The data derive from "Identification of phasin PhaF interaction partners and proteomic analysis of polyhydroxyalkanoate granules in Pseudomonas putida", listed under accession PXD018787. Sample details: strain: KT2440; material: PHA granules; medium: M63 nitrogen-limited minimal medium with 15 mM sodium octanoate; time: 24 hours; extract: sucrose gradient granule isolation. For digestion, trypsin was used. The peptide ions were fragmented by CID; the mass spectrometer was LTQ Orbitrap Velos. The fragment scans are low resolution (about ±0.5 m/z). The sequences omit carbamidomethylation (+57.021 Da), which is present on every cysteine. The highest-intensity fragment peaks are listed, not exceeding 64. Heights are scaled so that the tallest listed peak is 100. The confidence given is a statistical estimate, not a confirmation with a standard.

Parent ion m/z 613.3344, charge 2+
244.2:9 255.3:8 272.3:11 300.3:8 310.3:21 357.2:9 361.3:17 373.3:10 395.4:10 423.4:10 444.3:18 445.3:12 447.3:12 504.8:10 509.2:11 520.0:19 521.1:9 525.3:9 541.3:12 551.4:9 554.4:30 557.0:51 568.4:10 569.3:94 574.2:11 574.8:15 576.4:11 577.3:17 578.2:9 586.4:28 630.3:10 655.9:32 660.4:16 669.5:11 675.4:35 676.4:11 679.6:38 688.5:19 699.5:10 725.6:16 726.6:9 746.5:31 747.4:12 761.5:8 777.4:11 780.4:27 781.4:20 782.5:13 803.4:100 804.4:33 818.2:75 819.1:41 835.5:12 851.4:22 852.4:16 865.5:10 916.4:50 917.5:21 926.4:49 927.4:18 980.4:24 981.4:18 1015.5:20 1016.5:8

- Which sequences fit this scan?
  LPVLGAGQEWR
Probability correct: 99%

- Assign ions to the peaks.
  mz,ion
310.3,b3
361.3,y2
423.4,b4
551.4,b6
557.0,y10²⁺
675.4,y5
676.4,y5 iso1
746.5,y6
747.4,y6 iso1
803.4,y7
804.4,y7 iso1
865.5,b9
916.4,y8
917.5,y8 iso1
1015.5,y9
1016.5,y9 iso1

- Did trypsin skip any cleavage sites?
  None.